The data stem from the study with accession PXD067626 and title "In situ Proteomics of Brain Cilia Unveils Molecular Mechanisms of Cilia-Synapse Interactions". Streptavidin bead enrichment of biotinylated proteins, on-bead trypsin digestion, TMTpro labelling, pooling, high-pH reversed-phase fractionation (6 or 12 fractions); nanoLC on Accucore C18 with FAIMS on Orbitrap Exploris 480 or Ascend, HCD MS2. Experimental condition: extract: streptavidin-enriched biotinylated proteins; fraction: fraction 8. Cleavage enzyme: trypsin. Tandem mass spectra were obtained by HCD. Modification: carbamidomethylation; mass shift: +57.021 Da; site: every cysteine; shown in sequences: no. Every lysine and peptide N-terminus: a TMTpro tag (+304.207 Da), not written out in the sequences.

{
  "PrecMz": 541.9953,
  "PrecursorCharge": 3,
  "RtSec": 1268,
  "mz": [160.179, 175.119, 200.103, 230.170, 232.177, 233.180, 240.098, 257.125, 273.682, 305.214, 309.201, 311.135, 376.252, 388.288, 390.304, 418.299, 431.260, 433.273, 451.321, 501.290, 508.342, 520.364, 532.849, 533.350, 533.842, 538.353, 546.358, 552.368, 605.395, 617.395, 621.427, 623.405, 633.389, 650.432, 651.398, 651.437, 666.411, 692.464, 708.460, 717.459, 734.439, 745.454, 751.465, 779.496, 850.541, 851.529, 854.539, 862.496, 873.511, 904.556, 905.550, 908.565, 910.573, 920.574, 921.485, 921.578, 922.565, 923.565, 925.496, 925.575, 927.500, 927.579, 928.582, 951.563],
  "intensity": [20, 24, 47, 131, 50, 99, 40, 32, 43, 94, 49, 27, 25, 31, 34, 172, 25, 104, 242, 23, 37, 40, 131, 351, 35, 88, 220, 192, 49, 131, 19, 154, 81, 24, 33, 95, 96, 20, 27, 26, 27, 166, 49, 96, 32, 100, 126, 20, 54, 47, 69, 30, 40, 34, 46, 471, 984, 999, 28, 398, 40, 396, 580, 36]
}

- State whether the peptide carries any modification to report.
  No modifications to list.

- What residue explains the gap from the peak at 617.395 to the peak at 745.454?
  The observed gap, 128.059, agrees with the residue mass of glutamine (Q), 128.059.

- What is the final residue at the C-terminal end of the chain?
  The residue is lysine (K).

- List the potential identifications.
  IQAQQQATK
Est. probability: 99%

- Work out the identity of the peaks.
  y(1) = 451.321, y(2) = 552.368, y(3) = 623.405, y(4) = 751.465, b(1) = 418.299, b(2) = 546.358, b(3) = 617.395, b(4) = 745.454, b(5) = 873.511, y(3)-H2O = 605.395, y(4)-NH3 = 734.439, y(5)-NH3 = 862.496, y(5)-H2O^2 = 431.260, a(1) = 390.304, a(4) = 717.459, tag ion = 305.214

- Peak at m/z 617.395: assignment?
  It is b(3) at m/z 617.395: the first 3 residues (IQA), charge 1+.

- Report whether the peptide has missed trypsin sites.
  It has none.